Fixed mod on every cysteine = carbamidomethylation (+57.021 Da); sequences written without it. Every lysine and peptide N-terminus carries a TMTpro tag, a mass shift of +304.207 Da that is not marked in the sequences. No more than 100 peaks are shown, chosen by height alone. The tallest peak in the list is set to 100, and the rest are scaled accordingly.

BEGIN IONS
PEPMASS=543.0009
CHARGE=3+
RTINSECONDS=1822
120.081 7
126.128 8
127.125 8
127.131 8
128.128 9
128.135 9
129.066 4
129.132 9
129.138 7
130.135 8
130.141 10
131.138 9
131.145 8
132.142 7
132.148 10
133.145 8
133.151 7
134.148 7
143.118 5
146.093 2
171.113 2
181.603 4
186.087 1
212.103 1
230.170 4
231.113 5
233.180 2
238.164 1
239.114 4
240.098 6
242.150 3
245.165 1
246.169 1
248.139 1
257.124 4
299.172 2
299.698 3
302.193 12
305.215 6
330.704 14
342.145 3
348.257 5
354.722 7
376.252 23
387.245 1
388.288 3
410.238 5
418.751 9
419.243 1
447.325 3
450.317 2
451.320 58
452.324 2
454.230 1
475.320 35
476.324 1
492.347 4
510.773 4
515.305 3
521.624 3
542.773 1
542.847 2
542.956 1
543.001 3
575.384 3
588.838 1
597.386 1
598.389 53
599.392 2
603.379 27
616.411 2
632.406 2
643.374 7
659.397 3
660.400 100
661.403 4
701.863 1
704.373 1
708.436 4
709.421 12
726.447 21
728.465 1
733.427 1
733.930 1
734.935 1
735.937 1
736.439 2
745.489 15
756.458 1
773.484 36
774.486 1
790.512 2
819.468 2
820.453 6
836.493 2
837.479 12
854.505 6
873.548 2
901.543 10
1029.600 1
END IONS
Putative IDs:
1. AVQGLQQFK (secure)
Mods: only the fixed ones
Elemental formula: C62[13C]14H125N15[15N]4O19
Calculated monoisotopic mass: 1625.9750 Da
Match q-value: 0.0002
Protein match: Translocation protein SEC63 homolog (Sec63, Q8VHE0)
Protein positions: 373-381
Taxon: Mus musculus
Neutral mass: 1625.981 Da
Cleavage: one end was not made by the enzyme
Residues the ladder does not order: none
Fragment matches: b4 at 660.400, y1 at 451.320, y2 at 598.389, b5 at 773.484, b2 at 475.320, b3 at 603.379, b1 at 376.252, y3 at 726.447, a5 at 745.489, y4-NH3 at 837.479, y3-NH3 at 709.421, tag reporter at 130.141, tag reporter at 132.148, b6 at 901.543, tag reporter at 129.132, tag reporter at 131.138, tag reporter at 128.135, tag reporter at 128.128, tag reporter at 130.135, tag reporter at 126.128, tag reporter at 127.125, tag reporter at 131.145, tag reporter at 133.145, tag reporter at 127.131, tag reporter at 134.148, tag reporter at 129.138, tag reporter at 132.142, imm F at 120.081, b4-NH3 at 643.374, tag reporter at 133.151, whole tag at 305.215, y4 at 854.505, GL-CO internal at 143.118, a1 at 348.257, QQ internal at 257.124, y3-H2O at 708.436, b4 isotope at 661.403, a2 at 447.325, parent^3+ at 543.001, y2^2+ at 299.698, a3 at 575.384, LQ internal at 242.150, QGL internal at 299.172, GL internal at 171.113, y2 isotope at 599.392, y1 isotope at 452.324, a6 at 873.548, y4-H2O at 836.493, a4 at 632.406, b5-NH3 at 756.458, b5 isotope at 774.486, QG internal at 186.087, b7 at 1029.600, y4-NH3^2+ at 419.243, b2 isotope at 476.324

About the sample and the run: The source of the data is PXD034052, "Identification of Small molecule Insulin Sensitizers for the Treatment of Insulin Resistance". Derived from Mus musculus. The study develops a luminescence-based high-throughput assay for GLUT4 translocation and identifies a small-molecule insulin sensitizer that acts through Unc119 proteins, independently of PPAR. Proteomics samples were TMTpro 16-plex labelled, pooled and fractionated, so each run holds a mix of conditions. Experimental condition: multiplex: pooled TMTpro-16plex channels of mixed experimental conditions. The proteins were cleaved with trypsin. Spectra from Orbitrap Eclipse, fragmentation method HCD.